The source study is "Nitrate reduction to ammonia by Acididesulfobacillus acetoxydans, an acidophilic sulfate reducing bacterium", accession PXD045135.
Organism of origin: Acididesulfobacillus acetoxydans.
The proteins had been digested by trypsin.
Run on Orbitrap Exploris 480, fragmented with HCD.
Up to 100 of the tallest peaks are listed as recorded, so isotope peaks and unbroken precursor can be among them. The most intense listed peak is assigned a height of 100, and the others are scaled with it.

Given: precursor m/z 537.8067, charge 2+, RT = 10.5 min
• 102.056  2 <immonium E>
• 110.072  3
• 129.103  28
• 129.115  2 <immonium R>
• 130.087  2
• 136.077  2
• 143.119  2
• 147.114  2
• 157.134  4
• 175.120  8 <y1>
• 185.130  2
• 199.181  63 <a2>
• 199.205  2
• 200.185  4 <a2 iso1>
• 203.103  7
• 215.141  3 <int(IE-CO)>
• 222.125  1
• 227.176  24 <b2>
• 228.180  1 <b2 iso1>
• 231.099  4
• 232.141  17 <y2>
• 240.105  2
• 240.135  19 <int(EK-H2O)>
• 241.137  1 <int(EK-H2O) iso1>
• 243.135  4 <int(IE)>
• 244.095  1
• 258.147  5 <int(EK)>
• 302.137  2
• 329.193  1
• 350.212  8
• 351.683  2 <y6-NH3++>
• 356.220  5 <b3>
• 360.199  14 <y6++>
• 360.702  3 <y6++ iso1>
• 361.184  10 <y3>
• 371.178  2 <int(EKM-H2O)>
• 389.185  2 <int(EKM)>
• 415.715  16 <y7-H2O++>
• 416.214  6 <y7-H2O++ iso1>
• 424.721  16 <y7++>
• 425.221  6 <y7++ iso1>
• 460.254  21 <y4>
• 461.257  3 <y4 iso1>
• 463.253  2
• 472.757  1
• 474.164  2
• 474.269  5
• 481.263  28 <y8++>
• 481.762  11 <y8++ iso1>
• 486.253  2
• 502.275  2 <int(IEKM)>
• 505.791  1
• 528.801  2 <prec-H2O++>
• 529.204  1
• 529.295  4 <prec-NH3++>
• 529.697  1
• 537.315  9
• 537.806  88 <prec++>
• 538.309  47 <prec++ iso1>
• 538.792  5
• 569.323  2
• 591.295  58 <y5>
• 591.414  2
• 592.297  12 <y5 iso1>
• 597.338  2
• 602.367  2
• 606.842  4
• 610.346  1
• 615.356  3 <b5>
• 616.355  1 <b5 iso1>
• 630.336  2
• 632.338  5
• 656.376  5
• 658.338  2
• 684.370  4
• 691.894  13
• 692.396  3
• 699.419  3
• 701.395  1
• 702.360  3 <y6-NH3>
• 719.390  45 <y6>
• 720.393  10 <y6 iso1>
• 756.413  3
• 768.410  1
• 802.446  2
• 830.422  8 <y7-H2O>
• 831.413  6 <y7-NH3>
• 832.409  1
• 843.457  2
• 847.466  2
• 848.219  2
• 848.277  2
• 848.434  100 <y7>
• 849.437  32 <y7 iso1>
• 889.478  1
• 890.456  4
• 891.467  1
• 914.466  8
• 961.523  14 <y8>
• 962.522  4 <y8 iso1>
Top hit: IIEKMVEGR, secure
Precursor error: +7.9 ppm
Share of listed intensity explained: 80%
Backbone bonds with an ion: 8 of 8
Protein: Elongation factor Ts (tsf, A0A8S0WQD7)
Organism: Acididesulfobacillus acetoxydans
Likely interfering peptide: TEAVIERDPKLEGR [z=3] - 231.099 (b2), 302.137 (b3), 474.269 (y4), 602.367 (y5), 699.419 (y6), 914.466 (b8)